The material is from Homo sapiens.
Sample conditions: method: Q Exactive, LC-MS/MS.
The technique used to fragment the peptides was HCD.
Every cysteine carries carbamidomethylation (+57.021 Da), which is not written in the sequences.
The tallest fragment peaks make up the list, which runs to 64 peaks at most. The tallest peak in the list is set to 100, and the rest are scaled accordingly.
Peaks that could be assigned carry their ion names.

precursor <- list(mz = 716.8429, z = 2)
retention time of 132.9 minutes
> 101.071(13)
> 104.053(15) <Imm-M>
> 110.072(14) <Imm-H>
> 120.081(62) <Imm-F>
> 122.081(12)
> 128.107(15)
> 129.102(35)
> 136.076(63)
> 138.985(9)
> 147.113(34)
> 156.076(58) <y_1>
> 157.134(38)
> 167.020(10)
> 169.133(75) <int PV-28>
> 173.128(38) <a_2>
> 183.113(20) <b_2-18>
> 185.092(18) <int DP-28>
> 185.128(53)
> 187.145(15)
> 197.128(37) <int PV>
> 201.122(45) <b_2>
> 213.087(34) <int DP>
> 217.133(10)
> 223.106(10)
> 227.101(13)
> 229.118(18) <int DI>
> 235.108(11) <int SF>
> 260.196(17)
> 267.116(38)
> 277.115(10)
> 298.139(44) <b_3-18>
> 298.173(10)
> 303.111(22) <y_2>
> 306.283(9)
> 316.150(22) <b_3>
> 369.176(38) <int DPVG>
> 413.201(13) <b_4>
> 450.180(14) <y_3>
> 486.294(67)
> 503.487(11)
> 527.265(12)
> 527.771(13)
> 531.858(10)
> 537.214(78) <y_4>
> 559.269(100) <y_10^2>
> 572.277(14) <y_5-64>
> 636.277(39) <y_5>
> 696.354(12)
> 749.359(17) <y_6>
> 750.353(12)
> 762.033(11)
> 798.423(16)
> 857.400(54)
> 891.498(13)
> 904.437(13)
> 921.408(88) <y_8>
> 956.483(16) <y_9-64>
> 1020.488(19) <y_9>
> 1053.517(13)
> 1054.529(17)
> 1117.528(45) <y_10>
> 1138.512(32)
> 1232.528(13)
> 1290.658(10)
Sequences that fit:
- VTDPVGDIVSFM[Oxidation]H: very strong
Mods: oxidation on M12 | Bond coverage: 10 of 12 | Order taken from the database: V1-T2, G6-D7